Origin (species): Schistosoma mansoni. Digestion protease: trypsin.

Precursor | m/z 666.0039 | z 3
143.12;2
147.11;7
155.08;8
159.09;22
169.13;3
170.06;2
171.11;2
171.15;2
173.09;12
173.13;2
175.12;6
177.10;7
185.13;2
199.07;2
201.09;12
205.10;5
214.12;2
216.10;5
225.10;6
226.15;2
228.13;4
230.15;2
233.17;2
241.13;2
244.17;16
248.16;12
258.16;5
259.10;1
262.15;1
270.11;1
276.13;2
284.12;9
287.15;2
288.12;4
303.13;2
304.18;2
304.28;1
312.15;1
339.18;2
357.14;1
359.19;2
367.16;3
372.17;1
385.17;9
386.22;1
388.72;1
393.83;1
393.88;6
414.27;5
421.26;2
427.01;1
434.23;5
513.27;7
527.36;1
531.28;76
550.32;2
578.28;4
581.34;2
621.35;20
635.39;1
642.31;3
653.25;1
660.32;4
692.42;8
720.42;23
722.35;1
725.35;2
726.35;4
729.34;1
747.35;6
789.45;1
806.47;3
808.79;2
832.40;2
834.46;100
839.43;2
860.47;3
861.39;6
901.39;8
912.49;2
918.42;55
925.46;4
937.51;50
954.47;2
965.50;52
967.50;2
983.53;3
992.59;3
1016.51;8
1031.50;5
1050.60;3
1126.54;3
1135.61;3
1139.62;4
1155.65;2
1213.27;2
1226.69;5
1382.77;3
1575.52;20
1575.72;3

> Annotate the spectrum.
y1 +K 147.11, y2 +T 248.16, y4 +GE 434.23, y5 +P 531.28, y6 +E 660.32, y7 +S 747.35, y8 +N 861.39, y9 +G 918.42, y10 +I 1031.50, b2 +FR 304.18, b4 +VF 550.32, b5 +A 621.35, b6 +V 720.42, b7 +N 834.46, b8 +M 965.50, b10 +IG 1135.61, y2-H2O 230.15, y3-H2O 359.19, y5-H2O 513.27, y6-H2O 642.31, y7-H2O 729.34, y9-NH3 901.39, b2-NH3 287.15, b3-NH3 386.22, a6 692.42, a7 806.47, a8 937.51, AV-CO internal 143.12, PG internal 155.08, AV internal 171.11, VN internal 214.12, GNS internal 259.10, GET-H2O internal 270.11, EPG internal 284.12, GET internal 288.12, PGET internal 385.17

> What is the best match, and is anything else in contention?
FRVFAVNMIGNSEPGETK
Confidence: 99%

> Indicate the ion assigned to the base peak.
Ion b7 is the peak at m/z 834.46: the first 7 residues (FRVFAVN), charge 1+.

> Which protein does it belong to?
non-specific serine/threonine protein kinase (A0A5K4ELN3), residues 1719 to 1736 (other genes whose proteins hold it: 1).